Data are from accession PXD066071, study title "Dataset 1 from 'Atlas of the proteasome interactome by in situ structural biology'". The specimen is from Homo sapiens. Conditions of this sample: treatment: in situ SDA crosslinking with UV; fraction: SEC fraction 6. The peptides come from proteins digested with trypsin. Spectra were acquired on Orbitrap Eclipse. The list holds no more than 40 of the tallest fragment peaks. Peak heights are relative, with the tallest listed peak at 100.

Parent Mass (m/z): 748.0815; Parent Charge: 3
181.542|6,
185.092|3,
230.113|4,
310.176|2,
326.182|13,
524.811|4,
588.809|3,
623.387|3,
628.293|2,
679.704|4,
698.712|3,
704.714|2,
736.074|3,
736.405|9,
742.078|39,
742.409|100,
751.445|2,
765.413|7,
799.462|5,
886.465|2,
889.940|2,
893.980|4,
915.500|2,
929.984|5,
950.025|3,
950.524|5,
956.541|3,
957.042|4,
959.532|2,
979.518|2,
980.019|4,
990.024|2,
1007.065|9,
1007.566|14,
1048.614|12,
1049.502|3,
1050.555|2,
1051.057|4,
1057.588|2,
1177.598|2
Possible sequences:
1. QTTSNLGHLNKPSIQALIHGL: strong, 90%
Molecular formula: C98H164N30O30; Monoisotopic mass: 2241.2230 Da; Precursor error: -0.1 ppm; Cleavages seen: 8 of 20; Protein's organism: Homo sapiens; Measured neutral mass: 2241.223 Da; Peptide ends: one end was not made by the enzyme; Order taken from the database: S4-L6, G7-K11, P12-I14, A16-I18, H19-L21
Annotation: 326.182: y3, 623.387: y6, 751.445: y7, 1048.614: y10, 524.811: y10²⁺, 799.462: y15²⁺, 956.541: y18²⁺, 1007.065: y19²⁺, 1057.588: y20²⁺, 230.113: b2, 628.293: b6-NH3, 1049.502: b10-NH3, 1177.598: b11-NH3, 588.809: b11-H2O²⁺, 893.980: b17-NH3²⁺, 950.025: b18-H2O²⁺, 950.524: b18-NH3²⁺, 742.078: parent-H2O³⁺, 742.409: parent-NH3³⁺, 185.092: int(PS), 957.042: y18²⁺+i, 1007.566: y19²⁺+i